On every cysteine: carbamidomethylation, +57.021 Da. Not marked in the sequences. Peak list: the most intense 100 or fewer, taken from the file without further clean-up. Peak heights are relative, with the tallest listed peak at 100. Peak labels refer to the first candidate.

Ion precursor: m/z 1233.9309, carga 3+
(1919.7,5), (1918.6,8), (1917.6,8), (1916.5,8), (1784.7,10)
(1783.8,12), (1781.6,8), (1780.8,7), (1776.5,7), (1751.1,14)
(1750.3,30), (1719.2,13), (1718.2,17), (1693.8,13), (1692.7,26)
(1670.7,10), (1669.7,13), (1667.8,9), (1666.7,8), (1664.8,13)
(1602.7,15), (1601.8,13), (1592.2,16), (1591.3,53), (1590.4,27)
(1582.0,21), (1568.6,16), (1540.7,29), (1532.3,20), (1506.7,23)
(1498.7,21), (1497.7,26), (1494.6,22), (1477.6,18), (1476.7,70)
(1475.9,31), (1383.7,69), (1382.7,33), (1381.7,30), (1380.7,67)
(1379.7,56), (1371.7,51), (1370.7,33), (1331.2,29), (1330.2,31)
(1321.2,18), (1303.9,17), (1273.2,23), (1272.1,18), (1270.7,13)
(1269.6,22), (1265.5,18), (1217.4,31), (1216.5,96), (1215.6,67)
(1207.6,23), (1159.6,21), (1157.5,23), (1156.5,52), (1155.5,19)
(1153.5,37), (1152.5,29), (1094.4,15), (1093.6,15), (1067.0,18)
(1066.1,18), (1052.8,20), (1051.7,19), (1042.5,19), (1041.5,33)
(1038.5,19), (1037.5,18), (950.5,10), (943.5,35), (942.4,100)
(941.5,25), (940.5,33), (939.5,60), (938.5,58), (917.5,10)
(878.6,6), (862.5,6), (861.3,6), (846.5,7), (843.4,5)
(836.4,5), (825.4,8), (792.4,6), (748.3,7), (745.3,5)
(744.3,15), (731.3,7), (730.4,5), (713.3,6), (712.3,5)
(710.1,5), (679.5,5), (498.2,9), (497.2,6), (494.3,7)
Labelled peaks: 498.2 is y4, 744.3 is y6, 942.4 is y8, 1041.5 is y9, 1156.5 is y10, 1269.6 is y11, 1383.7 is y12, 1497.7 is y13, 1568.6 is y14, 1669.7 is y15, 1783.8 is y16, 1303.9 is y23++, 1476.7 is y25++, 1540.7 is y26++, 1591.3 is y27++, 1664.8 is y28++, 748.3 is b7, 1094.4 is b9, 1916.5 is b16, 1216.5 is b21++, 1330.2 is b23++, 1379.7 is b24++, 1601.8 is b28++, 730.4 is b7-H2O, 731.3 is b7-NH3, 1321.2 is b23-H2O++, 1370.7 is b24-H2O++, 745.3 is y6 isotope, 943.5 is y8 isotope, 1042.5 is y9 isotope, 1157.5 is y10 isotope, 1270.7 is y11 isotope, 1498.7 is y13 isotope, 1670.7 is y15 isotope, 1784.7 is y16 isotope, 1917.6 is b16 isotope
Putative peptide: AQDGFTQWCEQMLHALNTANNLDVPTFVSFLK(+4) (99%)
Molecular formula: C165H243[2H]4N43O50S2; Share of listed intensity explained: 44%; Bond coverage: 16 of 31; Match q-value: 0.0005

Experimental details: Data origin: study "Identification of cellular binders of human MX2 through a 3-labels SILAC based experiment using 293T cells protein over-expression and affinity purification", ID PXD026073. This one is from Homo sapiens. The protease used was trypsin. Which instrument? LTQ Orbitrap Velos. MS2 resolution: low (0.5 m/z tolerance).